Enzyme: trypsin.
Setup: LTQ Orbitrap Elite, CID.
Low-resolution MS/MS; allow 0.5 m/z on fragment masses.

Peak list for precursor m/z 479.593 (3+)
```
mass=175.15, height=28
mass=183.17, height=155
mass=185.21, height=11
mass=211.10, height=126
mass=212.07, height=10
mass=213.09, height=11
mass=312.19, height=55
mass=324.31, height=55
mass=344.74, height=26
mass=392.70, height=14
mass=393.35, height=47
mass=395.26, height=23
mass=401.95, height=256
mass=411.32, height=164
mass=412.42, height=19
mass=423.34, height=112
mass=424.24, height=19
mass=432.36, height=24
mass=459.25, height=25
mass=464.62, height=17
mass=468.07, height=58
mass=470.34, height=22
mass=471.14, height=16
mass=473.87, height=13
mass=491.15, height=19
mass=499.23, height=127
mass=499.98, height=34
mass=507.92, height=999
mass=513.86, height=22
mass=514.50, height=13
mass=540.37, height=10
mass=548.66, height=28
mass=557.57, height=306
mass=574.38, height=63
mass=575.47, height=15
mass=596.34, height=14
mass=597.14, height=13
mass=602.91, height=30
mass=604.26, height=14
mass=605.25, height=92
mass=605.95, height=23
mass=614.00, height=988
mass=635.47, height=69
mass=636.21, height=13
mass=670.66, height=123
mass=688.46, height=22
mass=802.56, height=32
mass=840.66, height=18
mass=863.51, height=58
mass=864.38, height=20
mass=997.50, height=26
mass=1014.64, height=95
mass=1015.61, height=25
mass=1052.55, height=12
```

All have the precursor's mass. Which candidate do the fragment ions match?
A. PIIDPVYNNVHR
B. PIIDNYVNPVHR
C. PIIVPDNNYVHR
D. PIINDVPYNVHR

Answer: C, PIIVPDNNYVHR.

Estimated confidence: 0.99
Fragment matches: 175.15 = y1, 183.17 = a2, 211.10 = b2, 312.19 = y2, 324.31 = b3, 344.74 = y5(2+), 401.95 = y6(2+), 411.32 = y3, 412.42 = y3 13C, 423.34 = b4, 424.24 = b4 13C, 432.36 = b8(2+), 459.25 = y7(2+), 499.23 = y8-17(2+) or y8-18(2+), 507.92 = y8(2+), 513.86 = b9(2+), 557.57 = y9(2+), 574.38 = y4, 575.47 = y4 13C, 605.25 = y10-18(2+) or y10-17(2+), 614.00 = y10(2+), 635.47 = b6, 670.66 = y11(2+), 688.46 = y5, 802.56 = y6, 863.51 = b8, 864.38 = b8 13C, 997.50 = y8-17, 1014.64 = y8, 1015.61 = y8 13C